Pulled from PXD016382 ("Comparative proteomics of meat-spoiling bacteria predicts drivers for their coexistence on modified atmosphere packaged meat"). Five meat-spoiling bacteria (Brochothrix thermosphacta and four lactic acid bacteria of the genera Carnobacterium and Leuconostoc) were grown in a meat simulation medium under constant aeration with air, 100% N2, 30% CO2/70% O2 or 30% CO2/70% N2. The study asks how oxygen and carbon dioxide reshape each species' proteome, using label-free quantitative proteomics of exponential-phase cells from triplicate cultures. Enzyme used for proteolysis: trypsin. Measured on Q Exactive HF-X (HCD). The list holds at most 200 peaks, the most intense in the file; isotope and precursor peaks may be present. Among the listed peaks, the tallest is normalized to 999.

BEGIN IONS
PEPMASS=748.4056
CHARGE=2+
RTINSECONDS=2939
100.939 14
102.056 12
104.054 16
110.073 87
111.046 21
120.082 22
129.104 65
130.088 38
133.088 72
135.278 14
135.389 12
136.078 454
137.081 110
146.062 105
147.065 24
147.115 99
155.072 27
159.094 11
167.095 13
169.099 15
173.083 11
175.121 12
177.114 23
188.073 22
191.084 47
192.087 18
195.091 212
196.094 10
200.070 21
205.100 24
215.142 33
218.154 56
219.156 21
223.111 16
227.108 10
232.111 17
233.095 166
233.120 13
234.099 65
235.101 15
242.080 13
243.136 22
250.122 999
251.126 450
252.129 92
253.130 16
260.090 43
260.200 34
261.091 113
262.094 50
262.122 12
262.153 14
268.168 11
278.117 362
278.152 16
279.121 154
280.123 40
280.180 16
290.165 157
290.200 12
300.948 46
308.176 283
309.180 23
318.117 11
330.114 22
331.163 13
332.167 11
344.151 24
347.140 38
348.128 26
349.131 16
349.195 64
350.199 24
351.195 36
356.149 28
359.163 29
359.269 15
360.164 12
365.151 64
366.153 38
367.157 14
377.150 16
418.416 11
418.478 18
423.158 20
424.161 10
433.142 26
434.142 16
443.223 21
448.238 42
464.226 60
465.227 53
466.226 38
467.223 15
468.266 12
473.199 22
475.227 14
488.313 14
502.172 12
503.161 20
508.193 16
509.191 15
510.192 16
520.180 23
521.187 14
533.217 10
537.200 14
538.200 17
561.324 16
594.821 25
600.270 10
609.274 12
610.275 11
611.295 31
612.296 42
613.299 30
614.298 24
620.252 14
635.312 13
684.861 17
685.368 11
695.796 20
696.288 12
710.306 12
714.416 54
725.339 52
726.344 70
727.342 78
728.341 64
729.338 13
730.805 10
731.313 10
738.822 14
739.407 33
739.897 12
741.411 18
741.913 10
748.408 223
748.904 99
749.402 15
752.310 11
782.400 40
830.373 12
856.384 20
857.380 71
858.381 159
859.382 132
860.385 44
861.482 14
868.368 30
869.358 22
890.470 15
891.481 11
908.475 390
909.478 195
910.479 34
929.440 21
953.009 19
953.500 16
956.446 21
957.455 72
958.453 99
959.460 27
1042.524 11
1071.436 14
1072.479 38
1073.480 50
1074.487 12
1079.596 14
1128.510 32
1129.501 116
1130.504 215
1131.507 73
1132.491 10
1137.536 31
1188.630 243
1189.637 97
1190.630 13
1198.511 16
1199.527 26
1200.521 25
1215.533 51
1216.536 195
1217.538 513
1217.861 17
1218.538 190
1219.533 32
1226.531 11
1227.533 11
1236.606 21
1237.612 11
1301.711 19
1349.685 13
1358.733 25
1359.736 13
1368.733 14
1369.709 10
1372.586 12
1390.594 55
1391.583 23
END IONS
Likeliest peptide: HGIPTEFPEEVLK (confidence 99%)
PTMs: none
Chemical formula: C69H106N16O21
Mass error: +16.6 ppm
Intensity explained: 19%
Backbone bonds with an ion: 9 of 12
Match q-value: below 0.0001
Protein match: Ribonuclease R (rnr, A0A5F0MHQ2)
Residues: 232-244
Precursor neutral mass: 1494.797 Da
Ion assignments:
  102.056 imm. E
  110.073 imm. H
  120.082 imm. F
  129.104 y1-H2O
  130.088 y1-NH3
  147.115 y1
  167.095 a2
  195.091 b2
  196.094 b2 isotope
  260.200 y2
  280.180 a3
  290.165 b3-H2O
  308.176 b3
  309.180 b3 isotope
  349.195 y6-NH3++
  359.269 y3
  488.313 y4
  594.821 y10++
  714.416 y6
  748.408 precursor++
  748.904 precursor++ isotope
  749.402 precursor++ 2nd isotope
  782.400 b7
  861.482 y7
  1137.536 b10
  1188.630 y10
  1189.637 y10 isotope
  1190.630 y10 2nd isotope
  1236.606 b11
  1237.612 b11 isotope
  1301.711 y11
  1349.685 b12
  1358.733 y12
  1359.736 y12 isotope